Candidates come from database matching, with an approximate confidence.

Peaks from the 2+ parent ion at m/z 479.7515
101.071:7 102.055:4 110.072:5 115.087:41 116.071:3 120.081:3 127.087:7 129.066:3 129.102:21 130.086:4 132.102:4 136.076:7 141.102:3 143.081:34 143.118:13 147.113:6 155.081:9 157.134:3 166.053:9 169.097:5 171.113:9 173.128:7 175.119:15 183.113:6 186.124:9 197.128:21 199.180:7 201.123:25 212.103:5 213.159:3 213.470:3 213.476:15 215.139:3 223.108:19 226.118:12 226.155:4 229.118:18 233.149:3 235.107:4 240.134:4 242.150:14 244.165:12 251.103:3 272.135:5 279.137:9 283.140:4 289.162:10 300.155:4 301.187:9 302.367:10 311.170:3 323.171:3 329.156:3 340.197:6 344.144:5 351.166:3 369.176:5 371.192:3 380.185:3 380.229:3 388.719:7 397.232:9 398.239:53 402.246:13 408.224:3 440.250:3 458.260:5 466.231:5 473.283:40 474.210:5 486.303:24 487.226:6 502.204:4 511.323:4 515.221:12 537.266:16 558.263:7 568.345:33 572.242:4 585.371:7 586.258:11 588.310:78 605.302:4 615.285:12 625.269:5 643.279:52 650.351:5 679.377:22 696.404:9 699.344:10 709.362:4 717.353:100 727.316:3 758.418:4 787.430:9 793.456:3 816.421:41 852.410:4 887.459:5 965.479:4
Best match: AAVEDAINR
Estimated confidence: 99%
Modifications: none
Chemical formula: C39H67N13O15
Calculated mass: 957.4880 Da
Mass error: +0.5 ppm
Matched intensity: 37%
Bonds covered: 8 of 8
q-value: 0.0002
Measured neutral mass: 957.488 Da
Specificity: one end was not made by the enzyme
Peaks accounted for: y1 at 175.119 | y2 at 289.162 | y3 at 402.246 | y4 at 473.283 | y5 at 588.310 | y6 at 717.353 | y7 at 816.421 | y8 at 887.459 | b2 at 143.081 | b3 at 242.150 | b4 at 371.192 | y2-NH3 at 272.135 | y6-H2O at 699.344 | a2 at 115.087 | AVE internal at 300.155 | VED internal at 344.144 | E immonium at 102.055

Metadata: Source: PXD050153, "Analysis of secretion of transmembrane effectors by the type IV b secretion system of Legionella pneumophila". The sample is from Legionella pneumophila. Digest: trypsin. Fragment spectra were generated by HCD and measured on Q Exactive.